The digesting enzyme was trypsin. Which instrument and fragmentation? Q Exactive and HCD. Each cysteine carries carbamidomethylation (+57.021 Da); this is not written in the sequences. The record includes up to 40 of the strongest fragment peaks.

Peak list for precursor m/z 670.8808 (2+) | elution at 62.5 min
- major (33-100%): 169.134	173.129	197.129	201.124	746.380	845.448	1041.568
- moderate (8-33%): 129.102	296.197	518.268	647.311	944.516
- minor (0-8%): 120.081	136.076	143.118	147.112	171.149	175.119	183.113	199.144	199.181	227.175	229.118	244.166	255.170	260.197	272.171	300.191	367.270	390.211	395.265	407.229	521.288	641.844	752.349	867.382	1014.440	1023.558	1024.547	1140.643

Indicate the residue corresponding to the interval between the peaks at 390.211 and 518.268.
The gap equals 128.057 and corresponds to glutamine (Q), which has a residue mass of 128.059.

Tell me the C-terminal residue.
R (arginine).

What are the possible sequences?
1) SLVPVVVEQTNR	0.99

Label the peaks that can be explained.
internal-VP-CO at 169.134, internal-VV-CO at 171.149, a2 at 173.129, y1 at 175.119, b2-H2O at 183.113, internal-VP at 197.129, internal-VV at 199.144, b2 at 201.124, internal-VE at 229.118, internal-VPV at 296.197, b3 at 300.191, y3 at 390.211, internal-VPVV at 395.265, y4 at 518.268, y9++ at 521.288, y5 at 647.311, y6 at 746.380, y7 at 845.448, y8 at 944.516, y9-H2O at 1023.558, y9-NH3 at 1024.547, y9 at 1041.568, y10 at 1140.643

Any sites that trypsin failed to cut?
None were missed.

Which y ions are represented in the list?
y1, y3, y4, y5, y6, y7, y8, y9 and y10.